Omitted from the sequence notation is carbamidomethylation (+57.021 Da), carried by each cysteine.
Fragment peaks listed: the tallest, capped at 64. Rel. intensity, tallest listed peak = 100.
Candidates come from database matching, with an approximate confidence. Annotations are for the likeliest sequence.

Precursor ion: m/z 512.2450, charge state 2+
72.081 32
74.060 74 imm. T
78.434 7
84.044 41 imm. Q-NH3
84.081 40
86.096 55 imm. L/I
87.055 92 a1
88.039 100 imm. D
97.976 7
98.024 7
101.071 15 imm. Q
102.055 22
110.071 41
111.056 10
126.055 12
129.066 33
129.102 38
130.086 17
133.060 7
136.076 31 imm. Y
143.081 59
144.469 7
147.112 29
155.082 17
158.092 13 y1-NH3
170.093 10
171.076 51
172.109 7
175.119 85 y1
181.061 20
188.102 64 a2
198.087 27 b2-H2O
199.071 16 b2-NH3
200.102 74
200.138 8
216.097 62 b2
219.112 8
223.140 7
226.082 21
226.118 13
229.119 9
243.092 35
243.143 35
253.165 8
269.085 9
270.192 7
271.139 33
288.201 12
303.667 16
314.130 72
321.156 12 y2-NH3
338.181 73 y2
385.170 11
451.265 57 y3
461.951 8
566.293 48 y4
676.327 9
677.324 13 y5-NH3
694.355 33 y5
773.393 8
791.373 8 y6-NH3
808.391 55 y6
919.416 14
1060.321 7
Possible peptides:
1. NTNQDIYR | 99%
PTMs: none
Intensity explained: 52%
Organism: Homo sapiens
Precursor neutral mass: 1022.475 Da

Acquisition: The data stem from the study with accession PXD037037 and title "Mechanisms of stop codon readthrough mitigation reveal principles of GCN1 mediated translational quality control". Species in the dataset: Caenorhabditis elegans and Homo sapiens. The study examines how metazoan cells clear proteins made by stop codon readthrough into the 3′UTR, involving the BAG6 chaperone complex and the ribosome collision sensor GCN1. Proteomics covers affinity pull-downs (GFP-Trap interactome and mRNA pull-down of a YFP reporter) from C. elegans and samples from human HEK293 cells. Protease for the digest: trypsin. For these measurements the instrument was Q Exactive HF and fragmentation was done by HCD.